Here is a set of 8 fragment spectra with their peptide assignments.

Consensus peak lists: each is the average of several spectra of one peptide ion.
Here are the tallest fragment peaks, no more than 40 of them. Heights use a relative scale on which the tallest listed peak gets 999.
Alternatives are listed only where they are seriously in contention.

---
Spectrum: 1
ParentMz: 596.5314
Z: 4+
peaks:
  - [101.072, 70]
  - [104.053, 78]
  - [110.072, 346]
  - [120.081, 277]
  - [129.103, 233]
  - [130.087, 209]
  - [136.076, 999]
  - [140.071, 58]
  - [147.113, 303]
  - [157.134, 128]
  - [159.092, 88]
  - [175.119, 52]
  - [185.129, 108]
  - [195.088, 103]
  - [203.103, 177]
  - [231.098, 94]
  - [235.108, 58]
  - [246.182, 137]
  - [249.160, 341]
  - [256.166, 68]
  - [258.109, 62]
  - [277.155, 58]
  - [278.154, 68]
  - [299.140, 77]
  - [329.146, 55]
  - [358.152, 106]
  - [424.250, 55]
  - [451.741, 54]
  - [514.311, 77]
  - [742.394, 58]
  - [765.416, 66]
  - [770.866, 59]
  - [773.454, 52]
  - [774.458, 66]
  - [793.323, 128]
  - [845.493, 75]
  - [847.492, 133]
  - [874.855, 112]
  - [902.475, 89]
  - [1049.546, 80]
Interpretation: LYYGHFMC[Carbamidomethyl]YVFHQDYIVK (highly likely, 90%)
Fragment ions:
y1: 147.113
y2: 246.182
y6: 765.416
y7: 902.475
y7²⁺: 451.741
y8: 1049.546
b2: 277.155
y1-H2O: 129.103
y1-NH3: 130.087
a2: 249.160
internal-GH: 195.088
internal-YGH: 358.152
imm Q: 101.072
imm M: 104.053
imm H: 110.072
imm F: 120.081
imm Y: 136.076

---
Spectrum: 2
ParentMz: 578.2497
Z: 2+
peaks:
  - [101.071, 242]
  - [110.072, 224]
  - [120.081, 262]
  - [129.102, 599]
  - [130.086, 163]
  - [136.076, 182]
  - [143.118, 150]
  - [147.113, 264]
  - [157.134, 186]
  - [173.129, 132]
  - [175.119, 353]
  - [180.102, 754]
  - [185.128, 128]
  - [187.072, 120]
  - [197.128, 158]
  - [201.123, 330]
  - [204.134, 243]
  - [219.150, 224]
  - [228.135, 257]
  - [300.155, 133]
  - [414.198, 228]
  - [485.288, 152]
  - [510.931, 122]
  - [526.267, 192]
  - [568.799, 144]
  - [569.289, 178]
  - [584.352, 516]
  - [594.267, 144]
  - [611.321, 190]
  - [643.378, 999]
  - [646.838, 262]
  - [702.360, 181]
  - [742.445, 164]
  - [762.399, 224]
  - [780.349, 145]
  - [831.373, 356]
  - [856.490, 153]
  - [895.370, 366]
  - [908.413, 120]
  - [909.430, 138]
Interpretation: LM[Oxidation]DWNM[Oxidation]SAR (highly likely, 90%)
Fragment ions:
y1: 175.119
y5: 594.267
y6: 780.349
y7: 895.370
y7-CH4SO: 831.373
b2-CH4SO: 197.128

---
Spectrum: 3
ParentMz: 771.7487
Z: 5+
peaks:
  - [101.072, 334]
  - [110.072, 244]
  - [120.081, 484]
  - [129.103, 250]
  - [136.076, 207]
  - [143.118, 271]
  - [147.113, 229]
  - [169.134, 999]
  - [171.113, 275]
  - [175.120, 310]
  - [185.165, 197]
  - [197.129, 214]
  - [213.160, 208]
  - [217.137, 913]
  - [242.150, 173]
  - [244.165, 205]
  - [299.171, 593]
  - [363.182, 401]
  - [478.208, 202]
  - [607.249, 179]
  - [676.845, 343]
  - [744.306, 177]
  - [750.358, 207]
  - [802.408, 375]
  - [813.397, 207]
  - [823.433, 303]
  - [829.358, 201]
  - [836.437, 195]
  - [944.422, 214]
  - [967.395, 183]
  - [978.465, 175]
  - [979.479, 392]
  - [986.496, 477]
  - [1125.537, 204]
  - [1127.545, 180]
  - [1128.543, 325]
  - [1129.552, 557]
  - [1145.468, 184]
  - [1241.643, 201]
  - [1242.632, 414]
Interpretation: LMLANGQHEVEFPVDQC[Carbamidomethyl]MNFHADNLSLHEN[Deamidated]GMR (highly likely, 90%)
Fragment ions:
y1: 175.120
y3: 363.182
y4: 478.208
y5: 607.249
y6: 744.306
y8: 944.422
y19²⁺: 1145.468
y21³⁺: 829.358
a2: 217.137
internal-LAN: 299.171
imm Q: 101.072
imm H: 110.072
imm F: 120.081

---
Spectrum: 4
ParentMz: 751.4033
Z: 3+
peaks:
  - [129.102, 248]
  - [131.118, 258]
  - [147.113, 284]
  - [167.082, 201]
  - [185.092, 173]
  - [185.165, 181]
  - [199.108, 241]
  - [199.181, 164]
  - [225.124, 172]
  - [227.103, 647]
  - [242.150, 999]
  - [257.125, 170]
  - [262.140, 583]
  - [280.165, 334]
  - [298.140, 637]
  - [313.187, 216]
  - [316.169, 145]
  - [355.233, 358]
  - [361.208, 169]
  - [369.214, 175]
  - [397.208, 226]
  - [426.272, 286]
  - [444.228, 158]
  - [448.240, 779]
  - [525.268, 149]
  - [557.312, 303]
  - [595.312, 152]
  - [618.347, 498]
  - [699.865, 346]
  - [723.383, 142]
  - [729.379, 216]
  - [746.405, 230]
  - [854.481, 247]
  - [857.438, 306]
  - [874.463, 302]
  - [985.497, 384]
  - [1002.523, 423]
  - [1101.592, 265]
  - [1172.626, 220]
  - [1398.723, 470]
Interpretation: LQLAMPSLPEAVQQQGISVDK (almost certain, 99%)
Fragment ions:
y1: 147.113
y2: 262.140
y3: 361.208
y4: 448.240
y6: 618.347
y7: 746.405
y8: 874.463
y9: 1002.523
y10: 1101.592
y11: 1172.626
y13: 1398.723
y13²⁺: 699.865
b2: 242.150
b3: 355.233
b4: 426.272
b5: 557.312
b8: 854.481
y1-H2O: 129.102
y7-NH3: 729.379
y8-NH3: 857.438
y9-NH3: 985.497
b2-NH3: 225.124
b7-H2O: 723.383
internal-PS-H2O: 167.082
internal-PS: 185.092
internal-PE-CO: 199.108
internal-PE: 227.103
internal-QQ: 257.125
internal-PEA: 298.140
internal-QLA: 313.187
internal-LAM: 316.169
internal-PEAV: 397.208
internal-QLAM: 444.228
internal-PEAVQ: 525.268
internal-PSLPEA: 595.312

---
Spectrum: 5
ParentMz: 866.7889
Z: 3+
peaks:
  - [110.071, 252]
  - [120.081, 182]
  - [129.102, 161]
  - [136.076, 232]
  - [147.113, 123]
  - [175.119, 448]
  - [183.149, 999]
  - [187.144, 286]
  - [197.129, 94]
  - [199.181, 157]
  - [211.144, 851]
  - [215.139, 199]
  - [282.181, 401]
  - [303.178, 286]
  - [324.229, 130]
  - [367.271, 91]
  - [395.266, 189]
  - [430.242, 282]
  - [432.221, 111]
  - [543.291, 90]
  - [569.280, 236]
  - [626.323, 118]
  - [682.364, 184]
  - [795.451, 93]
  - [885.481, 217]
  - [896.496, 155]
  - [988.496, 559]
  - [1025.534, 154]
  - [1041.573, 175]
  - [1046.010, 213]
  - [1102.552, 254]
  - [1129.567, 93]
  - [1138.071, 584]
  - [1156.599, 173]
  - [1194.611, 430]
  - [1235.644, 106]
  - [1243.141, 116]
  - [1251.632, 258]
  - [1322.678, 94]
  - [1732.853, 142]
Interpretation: LPLALDSRPPSEAPEETLLHEQR (almost certain, 99%)
Fragment ions:
y1: 175.119
y2: 303.178
y3: 432.221
y4: 569.280
y5: 682.364
y6: 795.451
y7: 896.496
y8: 1025.534
y10: 1251.632
y10²⁺: 626.323
y11: 1322.678
y15: 1732.853
y17²⁺: 988.496
y18²⁺: 1046.010
y19²⁺: 1102.552
y20²⁺: 1138.071
y21²⁺: 1194.611
y22²⁺: 1243.141
b2: 211.144
b3: 324.229
b4: 395.266
y20-NH3²⁺: 1129.567
a2: 183.149
a4: 367.271
internal-TL-CO: 187.144
internal-TL-H2O: 197.129
internal-TL: 215.139
internal-PLA: 282.181
imm H: 110.071

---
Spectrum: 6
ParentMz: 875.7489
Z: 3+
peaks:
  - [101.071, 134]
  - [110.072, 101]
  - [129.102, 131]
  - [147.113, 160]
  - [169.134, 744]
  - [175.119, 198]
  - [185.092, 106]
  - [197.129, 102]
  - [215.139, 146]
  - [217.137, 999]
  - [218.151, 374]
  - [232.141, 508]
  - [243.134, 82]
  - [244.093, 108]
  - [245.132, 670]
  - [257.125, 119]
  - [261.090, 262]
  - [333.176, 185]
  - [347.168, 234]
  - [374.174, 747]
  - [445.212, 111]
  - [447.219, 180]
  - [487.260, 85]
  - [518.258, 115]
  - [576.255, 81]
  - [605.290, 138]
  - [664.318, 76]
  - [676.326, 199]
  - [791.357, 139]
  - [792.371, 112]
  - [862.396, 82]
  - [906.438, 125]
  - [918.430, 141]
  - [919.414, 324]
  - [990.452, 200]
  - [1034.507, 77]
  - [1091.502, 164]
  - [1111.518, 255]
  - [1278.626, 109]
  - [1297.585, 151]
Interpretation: LMEIAQQQHAQQQTAGADASANN[Deamidated]AK (almost certain, 98%)
Fragment ions:
y1: 147.113
y2: 218.151
y3: 333.176
y4: 447.219
y5: 518.258
y6: 605.290
y7: 676.326
y8: 791.357
y9: 862.396
y10: 919.414
y11: 990.452
y12: 1091.502
b2: 245.132
b3: 374.174
b4: 487.260
b11: 1278.626
y1-H2O: 129.102
a2: 217.137
internal-EI-CO: 215.139
internal-EI: 243.134
internal-GAD: 244.093
internal-QQ: 257.125
internal-ME: 261.090
internal-MEIA: 445.212
imm Q: 101.071
imm H: 110.072
y8 M+1: 792.371

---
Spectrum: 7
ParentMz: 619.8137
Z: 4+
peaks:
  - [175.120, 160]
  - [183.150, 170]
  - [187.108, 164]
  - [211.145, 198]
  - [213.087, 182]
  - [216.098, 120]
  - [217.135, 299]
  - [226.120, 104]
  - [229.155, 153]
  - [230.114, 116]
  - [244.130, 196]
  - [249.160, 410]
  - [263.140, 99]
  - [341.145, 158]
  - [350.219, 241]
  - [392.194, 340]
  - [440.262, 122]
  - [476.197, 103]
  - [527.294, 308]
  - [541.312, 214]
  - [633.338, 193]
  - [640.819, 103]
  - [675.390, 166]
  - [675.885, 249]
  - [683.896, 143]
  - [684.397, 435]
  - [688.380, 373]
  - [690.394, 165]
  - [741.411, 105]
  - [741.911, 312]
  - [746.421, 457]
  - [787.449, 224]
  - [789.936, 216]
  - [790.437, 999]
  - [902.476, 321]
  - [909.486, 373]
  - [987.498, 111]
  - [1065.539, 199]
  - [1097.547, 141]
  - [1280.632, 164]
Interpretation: LVHPDALYMGVGGTYDVFTGHVK (almost certain, 99%)
Fragment ions:
y4: 440.262
y5: 541.312
y6: 688.380
y7: 787.449
y8: 902.476
y9: 1065.539
y12: 1280.632
y12²⁺: 640.819
b3: 350.219
b6: 633.338
b7: 746.421
b8: 909.486
b10: 1097.547
y2-NH3: 229.155
internal-GGT: 216.098

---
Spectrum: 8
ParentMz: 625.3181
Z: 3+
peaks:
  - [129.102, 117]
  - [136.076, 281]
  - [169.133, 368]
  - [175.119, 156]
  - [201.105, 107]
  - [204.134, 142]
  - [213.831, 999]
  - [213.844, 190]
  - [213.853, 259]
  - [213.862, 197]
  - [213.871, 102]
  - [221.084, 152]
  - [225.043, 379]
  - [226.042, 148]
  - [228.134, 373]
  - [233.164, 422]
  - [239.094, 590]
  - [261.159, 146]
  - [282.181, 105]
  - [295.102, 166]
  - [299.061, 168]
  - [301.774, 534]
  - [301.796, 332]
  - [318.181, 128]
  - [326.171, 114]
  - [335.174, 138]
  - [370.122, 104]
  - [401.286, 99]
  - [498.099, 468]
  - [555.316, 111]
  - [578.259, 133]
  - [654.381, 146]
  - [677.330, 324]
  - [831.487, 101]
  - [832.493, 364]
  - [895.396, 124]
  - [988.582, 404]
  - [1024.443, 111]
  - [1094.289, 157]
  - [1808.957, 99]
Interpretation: LNIDVVPVESMVDQMGK (almost certain, 99%)
Fragment ions:
y2: 204.134
y3: 335.174
y5: 578.259
y6: 677.330
y8: 895.396
y9: 1024.443
b2: 228.134
b5: 555.316
b6: 654.381
y1-H2O: 129.102
b8-H2O: 832.493
internal-PVE: 326.171

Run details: Biological source: Escherichia coli. Precursor fragmentation: HCD.